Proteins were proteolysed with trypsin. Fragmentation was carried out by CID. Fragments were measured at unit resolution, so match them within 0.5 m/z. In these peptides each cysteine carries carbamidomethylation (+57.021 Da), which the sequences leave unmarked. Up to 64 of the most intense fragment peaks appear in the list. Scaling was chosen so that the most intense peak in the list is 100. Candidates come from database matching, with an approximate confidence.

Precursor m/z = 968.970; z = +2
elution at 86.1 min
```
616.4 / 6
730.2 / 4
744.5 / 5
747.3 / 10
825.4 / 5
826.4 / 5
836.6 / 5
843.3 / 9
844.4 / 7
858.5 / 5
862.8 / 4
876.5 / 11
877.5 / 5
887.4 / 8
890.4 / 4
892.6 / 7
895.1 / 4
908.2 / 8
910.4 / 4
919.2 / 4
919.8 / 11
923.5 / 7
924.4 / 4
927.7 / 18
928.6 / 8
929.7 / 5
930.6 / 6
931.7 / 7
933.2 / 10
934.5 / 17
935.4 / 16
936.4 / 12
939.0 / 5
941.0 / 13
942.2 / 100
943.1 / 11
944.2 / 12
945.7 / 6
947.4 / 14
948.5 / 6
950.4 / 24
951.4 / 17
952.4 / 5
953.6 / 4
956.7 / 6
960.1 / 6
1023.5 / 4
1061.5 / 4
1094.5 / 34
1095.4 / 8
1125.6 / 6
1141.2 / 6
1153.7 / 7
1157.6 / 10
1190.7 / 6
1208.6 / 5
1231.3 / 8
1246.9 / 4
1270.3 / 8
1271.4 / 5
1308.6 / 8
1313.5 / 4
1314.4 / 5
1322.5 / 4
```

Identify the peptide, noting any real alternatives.
#1 VLDGDETIFAEMAQELR | 99%

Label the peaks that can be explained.
ion	m/z
y5	616.4
b7	730.2
y6	747.3
b8-H2O	825.4
b8	843.3
y15²⁺	862.8
y7	876.5
y7 isotope	877.5
y8	947.4
y8 isotope	948.5
b10	1061.5
y9	1094.5
y9 isotope	1095.4
y11	1308.6

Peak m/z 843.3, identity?
m/z 843.3 corresponds to b8, i.e. the first 8 residues (VLDGDETI), charge 1+.

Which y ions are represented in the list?
y5, y6, y7, y8, y9, y11 and y15.